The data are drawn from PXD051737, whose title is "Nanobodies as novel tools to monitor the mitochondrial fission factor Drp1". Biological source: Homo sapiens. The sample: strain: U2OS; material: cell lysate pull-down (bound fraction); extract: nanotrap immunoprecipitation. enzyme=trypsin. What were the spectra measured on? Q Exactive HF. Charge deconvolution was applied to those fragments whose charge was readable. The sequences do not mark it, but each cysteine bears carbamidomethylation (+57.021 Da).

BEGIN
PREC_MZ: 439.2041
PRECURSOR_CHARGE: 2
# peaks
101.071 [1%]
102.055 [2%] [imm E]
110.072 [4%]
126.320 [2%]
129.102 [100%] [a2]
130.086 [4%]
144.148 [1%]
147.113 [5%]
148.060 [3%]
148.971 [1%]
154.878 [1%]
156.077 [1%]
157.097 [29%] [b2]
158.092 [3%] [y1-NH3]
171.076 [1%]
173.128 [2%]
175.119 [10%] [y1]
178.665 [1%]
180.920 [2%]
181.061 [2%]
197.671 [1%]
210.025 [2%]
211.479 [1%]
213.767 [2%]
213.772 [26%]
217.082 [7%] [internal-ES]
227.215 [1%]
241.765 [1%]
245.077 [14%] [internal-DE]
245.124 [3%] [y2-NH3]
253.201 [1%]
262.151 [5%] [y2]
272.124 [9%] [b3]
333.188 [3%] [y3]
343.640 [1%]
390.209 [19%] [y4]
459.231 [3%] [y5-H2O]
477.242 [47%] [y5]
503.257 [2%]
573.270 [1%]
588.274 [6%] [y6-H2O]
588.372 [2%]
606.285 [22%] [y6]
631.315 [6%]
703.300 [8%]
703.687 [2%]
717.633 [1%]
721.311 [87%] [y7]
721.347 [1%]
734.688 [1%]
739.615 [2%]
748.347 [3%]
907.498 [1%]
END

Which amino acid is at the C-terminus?
It is arginine (R).

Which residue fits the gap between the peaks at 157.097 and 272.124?
Observed difference: 115.027. Matching residue: aspartate (D). Residue mass: 115.027.

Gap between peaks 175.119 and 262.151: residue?
The gap amounts to 87.032; the matching residue is serine (S) at residue mass 87.032.

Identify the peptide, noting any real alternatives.
GVDESGASR [99%]

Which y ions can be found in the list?
y1, y2, y3, y4, y5, y6 and y7.

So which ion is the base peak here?
The peak at m/z 129.102 is assigned to a2, which represents the first 2 residues (GV), charge 1+, minus CO.

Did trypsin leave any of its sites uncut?
None.

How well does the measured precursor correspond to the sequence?
Against the calculated m/z of 439.2041, the error is -0.1 ppm.